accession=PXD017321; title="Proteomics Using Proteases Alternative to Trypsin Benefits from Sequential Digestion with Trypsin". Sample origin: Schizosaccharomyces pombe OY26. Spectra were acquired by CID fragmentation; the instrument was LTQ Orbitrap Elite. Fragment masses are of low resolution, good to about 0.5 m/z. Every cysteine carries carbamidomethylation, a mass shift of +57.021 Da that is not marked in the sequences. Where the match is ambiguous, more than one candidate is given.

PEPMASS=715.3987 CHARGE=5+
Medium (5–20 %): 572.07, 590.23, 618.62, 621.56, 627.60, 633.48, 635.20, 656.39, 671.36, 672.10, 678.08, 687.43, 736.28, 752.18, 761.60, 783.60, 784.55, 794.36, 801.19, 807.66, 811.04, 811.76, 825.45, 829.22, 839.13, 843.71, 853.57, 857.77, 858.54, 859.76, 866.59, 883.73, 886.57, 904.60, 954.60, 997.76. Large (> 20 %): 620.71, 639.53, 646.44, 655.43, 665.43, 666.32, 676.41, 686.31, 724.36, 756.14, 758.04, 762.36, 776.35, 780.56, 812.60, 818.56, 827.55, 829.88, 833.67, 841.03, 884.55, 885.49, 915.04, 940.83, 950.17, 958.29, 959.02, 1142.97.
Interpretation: DVLKPHVQTHLITSRWEELPPVITKHEELK
Est. probability: 90%
Molecular formula: C163H262N44O46
Share of listed intensity explained: 15%
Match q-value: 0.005
Protein's organism: Schizosaccharomyces pombe
Residues whose order the peaks leave open: D1-E18, L19-V22, H26-L29
Interpreted peaks: 655.43 is y5 | 656.39 is y5+i | 724.36 is b18(3+) | 783.60 is y6 | 884.55 is y7 | 885.49 is y7+i | 997.76 is y8 | 1142.97 is b29(3+)